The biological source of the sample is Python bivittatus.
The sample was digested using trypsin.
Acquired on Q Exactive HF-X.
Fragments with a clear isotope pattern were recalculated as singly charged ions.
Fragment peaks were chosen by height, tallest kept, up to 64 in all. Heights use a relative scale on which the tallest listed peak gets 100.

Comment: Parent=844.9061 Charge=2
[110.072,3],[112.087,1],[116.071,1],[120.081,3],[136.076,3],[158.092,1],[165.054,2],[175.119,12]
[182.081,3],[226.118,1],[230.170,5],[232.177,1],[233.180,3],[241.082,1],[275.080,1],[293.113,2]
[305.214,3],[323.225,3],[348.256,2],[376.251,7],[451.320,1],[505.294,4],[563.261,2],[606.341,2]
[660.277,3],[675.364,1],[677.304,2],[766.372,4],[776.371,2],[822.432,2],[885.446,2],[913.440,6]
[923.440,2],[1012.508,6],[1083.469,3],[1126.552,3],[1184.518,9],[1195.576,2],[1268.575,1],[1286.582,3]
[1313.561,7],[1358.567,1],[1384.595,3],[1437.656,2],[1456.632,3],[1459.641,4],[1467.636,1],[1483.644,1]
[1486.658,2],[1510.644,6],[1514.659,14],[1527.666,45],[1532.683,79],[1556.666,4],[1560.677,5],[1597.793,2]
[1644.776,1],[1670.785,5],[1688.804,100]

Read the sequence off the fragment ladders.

The precursor has m/z 844.9061 and charge 2+, which gives a neutral mass of 1687.798 Da.

Series: y; read from: C-terminus; start: water plus a proton (19.018):
y1 175.119: +156.101 = R
y ion 563.261: +388.142 = unidentified residues
y ion 677.304: +114.043 = N
y ion 776.371: +99.067 = V
y ion 923.440: +147.069 = F
y ion 1083.469: +160.029 = C(+57.02)
y ion 1184.518: +101.049 = T
y ion 1313.561: +129.043 = E
From the last y ion to the whole peptide (MH+): 375.24 = A with the terminal +304.21

b series, N-terminal residue first, counted from a proton (1.007):
b1 376.251: +375.244 = A with the terminal +304.21
b2 505.294: +129.043 = E
b3 606.341: +101.047 = T
b4 766.372: +160.031 = C(+57.02)
b5 913.440: +147.068 = F
b6 1012.508: +99.068 = V
b7 1126.552: +114.044 = N
b8 1286.582: +160.030 = C(+57.02)
From the end of the b ladder to the whole peptide (MH+, less water): 384.21 = unidentified residues

Given the precursor mass, the b ion at 1286.582 and the y ion at 175.119 break bonds that are 228.11 apart: a gap, perhaps D + L/I, or E + V, or M + P

Combined: [+304.2071]-AETC[+57.0215]FVNC[+57.0215]<gap 228.11>R. These steps give only the mass of each gap.

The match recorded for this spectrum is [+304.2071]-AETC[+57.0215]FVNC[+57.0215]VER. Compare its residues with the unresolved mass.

228.11 = VE (calculated 228.111)
The peptide's calculated mass is 1687.798 Da.

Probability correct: 99%
Annotation:
112.087 R-NH3 immonium
120.081 F immonium
158.092 y1-NH3
175.119 y1
305.214 intact tag
348.256 a1
376.251 b1
505.294 b2
563.261 y4
606.341 b3
660.277 y5-NH3
677.304 y5
766.372 b4
776.371 y6
885.446 a5
913.440 b5
923.440 y7
1012.508 b6
1083.469 y8
1126.552 b7
1184.518 y9
1268.575 b8-H2O
1286.582 b8
1313.561 y10
1688.804 p